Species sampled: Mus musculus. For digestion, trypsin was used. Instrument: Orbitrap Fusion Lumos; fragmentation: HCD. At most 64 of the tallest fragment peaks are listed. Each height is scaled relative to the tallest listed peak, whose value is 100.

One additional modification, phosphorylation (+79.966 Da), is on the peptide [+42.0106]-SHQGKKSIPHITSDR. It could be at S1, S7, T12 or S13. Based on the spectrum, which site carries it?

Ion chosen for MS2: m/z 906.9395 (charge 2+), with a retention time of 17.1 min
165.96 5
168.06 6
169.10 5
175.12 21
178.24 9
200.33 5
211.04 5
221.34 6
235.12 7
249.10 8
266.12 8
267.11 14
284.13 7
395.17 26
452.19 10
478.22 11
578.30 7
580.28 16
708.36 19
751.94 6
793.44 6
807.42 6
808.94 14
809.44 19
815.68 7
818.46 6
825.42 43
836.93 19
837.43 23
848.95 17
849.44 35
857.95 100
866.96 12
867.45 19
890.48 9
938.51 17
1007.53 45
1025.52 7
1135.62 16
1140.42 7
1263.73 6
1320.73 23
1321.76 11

Answer: S7 ([+42.0106]-SHQGKKS[+79.9663]IPHITSDR). Ion(s) y4 at 478.22, y7 at 825.42 and y8 at 938.51: match for S7, no match for T12. b2 at 267.11, b3 at 395.17 and b5 at 580.28: consistent with S7, not with S1. The evidence from y4 at 478.22, y7 at 825.42 and y8 at 938.51 fits S7 and not S13.

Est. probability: 99%
Fragment matches: 857.95 (parent-98^2), 1007.53 (y9-98), 825.42 (y7), 395.17 (b3), 1320.73 (y12-98), 175.12 (y1), 938.51 (y8), 1135.62 (y10-98), 580.28 (b5), 267.11 (b2), 478.22 (y4), 452.19 (b4), 890.48 (b8-98), 266.12 (HQ internal), 249.10 (b2-18), 235.12 (PH internal), 793.44 (y14-98^2), 1263.73 (y11-98), 807.42 (y7-18)